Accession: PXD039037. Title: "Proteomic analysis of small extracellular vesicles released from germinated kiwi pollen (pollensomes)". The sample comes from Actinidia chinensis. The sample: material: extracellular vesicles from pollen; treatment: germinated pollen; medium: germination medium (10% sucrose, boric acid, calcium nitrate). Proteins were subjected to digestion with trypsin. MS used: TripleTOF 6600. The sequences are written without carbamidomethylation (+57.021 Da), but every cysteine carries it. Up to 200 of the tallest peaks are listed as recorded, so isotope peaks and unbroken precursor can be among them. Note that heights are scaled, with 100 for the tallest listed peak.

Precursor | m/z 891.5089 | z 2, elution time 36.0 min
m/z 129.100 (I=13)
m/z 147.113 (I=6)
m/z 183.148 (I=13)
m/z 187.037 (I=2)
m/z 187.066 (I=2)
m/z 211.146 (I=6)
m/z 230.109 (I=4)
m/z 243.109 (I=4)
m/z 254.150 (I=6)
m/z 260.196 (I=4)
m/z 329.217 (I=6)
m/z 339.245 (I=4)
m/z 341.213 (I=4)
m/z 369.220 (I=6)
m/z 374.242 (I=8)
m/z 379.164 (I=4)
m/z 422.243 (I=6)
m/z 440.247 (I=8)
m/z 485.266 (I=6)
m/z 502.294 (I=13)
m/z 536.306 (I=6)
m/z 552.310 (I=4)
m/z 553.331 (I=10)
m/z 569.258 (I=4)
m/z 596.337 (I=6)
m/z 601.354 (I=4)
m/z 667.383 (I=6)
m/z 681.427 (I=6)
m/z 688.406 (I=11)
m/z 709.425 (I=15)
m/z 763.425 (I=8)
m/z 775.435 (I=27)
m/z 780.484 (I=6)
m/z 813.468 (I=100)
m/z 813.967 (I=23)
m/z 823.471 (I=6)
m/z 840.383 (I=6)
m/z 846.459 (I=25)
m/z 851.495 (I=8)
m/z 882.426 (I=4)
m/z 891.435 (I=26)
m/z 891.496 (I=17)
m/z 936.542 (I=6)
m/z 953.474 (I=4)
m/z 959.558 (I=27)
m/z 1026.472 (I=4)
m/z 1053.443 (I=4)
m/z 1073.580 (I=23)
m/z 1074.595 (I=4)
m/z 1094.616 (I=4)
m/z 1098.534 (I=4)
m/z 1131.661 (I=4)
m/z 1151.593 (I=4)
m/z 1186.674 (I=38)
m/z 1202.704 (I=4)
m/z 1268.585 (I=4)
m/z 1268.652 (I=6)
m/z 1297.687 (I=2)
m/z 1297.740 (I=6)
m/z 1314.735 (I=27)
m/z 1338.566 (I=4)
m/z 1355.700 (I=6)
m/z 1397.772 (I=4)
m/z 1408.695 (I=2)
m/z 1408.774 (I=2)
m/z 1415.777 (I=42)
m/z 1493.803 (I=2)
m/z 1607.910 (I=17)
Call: GVPLTQLNLASSVQNIK
Match probability: 99%
Modified residues: none; Chemical formula: C78H136N22O25; Theoretical neutral mass: 1781.0047 Da; Matched intensity: 69%; Cleavages seen: 15 of 16; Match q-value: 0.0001; Neutral mass: 1781.003 Da; Residues the ladder does not order: G1-V2
What each peak is: 147.113 [y1] | 260.196 [y2] | 374.242 [y3] | 502.294 [y4] | 601.354 [y5] | 688.406 [y6] | 775.435 [y7] | 846.459 [y8] | 959.558 [y9] | 1073.580 [y10] | 1186.674 [y11] | 1314.735 [y12] | 1415.777 [y13] | 813.468 [y15²⁺] | 254.150 [b3] | 596.337 [b6] | 709.425 [b7] | 823.471 [b8] | 936.542 [b9] | 1094.616 [b11] | 1408.774 [b14] | 485.266 [y4-NH3] | 1297.687 [y12-NH3] | 1397.772 [y13-H2O] | 1607.910 [y15-H2O] | 129.100 [a2] | 681.427 [a7] | 243.109 [internal QN] | 440.247 [internal PLTQ] | 553.331 [internal PLTQL] | 813.967 [y15²⁺ M+1]